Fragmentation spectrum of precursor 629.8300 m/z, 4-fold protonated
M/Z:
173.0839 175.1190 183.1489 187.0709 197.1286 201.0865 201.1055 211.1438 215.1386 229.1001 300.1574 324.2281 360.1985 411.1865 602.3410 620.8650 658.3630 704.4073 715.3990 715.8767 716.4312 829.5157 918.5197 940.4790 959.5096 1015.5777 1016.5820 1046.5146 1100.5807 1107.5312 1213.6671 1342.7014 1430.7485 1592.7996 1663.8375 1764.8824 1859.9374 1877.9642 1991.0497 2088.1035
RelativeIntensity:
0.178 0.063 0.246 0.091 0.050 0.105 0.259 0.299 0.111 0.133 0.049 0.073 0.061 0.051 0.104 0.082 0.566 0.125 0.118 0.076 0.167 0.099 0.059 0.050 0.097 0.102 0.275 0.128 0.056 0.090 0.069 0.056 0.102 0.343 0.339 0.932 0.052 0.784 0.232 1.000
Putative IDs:
#1 AEPMPLITAYSEIQKADPTRER [very likely]
Modified residues: none | Formula: C109H178N30O36S | Calculated monoisotopic mass: 2515.2741 Da | Share of listed intensity explained: 74% | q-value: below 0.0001 | Neutral mass: 2515.291 Da | Order taken from the database: A1-E2, P3-M4, Y10-S11, Q14-D17, P18-E21
Fragment matches: 175.1190 = y_1+, 658.3630 = y_5+, 1100.5807 = y_9+, 1213.6671 = y_10+, 1342.7014 = y_11+, 1592.7996 = y_13+, 1663.8375 = y_14+, 1764.8824 = y_15+, 1877.9642 = y_16+, 1991.0497 = y_17+, 2088.1035 = y_18+, 201.0865 = b_2+, 183.1489 = internal PL-CO, 187.0709 = internal AD, 197.1286 = internal IT-H2O, 201.1055 = internal PM-CO, 211.1438 = internal PL, 215.1386 = internal IT, 229.1001 = internal PM, 324.2281 = internal PLI

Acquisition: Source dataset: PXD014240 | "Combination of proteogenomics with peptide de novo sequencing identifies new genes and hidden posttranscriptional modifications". This one is from Sordaria macrospora. The peptides result from digestion with trypsin.